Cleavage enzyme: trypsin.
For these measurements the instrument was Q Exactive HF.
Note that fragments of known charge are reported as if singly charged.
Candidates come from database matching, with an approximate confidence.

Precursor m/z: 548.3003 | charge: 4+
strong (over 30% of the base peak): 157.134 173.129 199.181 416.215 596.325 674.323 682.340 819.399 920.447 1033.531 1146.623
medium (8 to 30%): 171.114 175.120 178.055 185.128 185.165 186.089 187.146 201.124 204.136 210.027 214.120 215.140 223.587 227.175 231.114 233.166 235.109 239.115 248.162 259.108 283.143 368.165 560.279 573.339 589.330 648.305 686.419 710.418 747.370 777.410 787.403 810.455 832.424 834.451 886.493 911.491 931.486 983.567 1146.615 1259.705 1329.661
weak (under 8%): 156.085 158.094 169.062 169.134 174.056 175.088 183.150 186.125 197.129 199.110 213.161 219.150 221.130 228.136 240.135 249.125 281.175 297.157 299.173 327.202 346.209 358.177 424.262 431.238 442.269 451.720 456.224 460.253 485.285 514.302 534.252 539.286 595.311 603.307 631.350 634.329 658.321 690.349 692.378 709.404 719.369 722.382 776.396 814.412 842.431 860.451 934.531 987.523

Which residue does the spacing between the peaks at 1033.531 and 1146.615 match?
The difference is 113.084, which corresponds to leucine or isoleucine (L/I), residue mass 113.084.

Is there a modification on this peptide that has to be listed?
The answer is no.

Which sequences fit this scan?
ALKEFEGGVIIITHSAEFTK
Posterior probability: 0.99

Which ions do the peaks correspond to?
y2	248.162
y5	595.311
y6	682.340
y7	819.399
y8	920.447
y9	1033.531
y10	1146.615
y11	1259.705
b2	185.128
b4	442.269
b5	589.330
b8	832.424
b9	931.486
y8-H2O^2	451.720
b4-H2O	424.262
b8-H2O	814.412
a2	157.134
int. GGV	214.120
int. GGVI	327.202
int. KEFE	534.252

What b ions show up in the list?
b2, b4, b5, b8 and b9.

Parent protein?
Elongation factor 3A (YEF3, P16521, Saccharomyces cerevisiae), residues 938 to 957.

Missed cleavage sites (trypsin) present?
Uncut after K3; total 1.